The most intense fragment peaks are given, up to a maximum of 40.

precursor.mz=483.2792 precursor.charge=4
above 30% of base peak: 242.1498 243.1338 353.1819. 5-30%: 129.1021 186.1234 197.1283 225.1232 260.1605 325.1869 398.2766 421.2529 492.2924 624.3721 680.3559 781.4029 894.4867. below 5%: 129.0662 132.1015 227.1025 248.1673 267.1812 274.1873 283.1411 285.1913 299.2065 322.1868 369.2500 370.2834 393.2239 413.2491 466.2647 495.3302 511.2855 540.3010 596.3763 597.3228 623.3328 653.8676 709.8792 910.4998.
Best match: GKVIPELNGKLTGMAFRV
How sure: 50%
Other candidates: GKVLPELNGKLTGMAFRV (50%)
The sequence fits with Ile and with Leu.
Labelled peaks (top candidate): 274.1873 (y2+), 421.2529 (y3+), 492.2924 (y4+), 623.3328 (y5+), 680.3559 (y6+), 781.4029 (y7+), 894.4867 (y8+), 540.3010 (y10++), 597.3228 (y11++), 653.8676 (y12++), 186.1234 (b2+), 285.1913 (b3+), 398.2766 (b4+), 495.3302 (b5+), 248.1673 (b5++), 624.3721 (b6+), 709.8792 (y13-NH3++), 267.1812 (b3-H2O+), 370.2834 (a4+), 596.3763 (a6+), 299.2065 (int GKL), 413.2491 (int LNGK)

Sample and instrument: Species in the dataset: Escherichia coli and Homo sapiens. The sample: strain: A549; material: cells. Sample preparation did not include digestion with a protease. These are HCD spectra acquired on Orbitrap Exploris 480.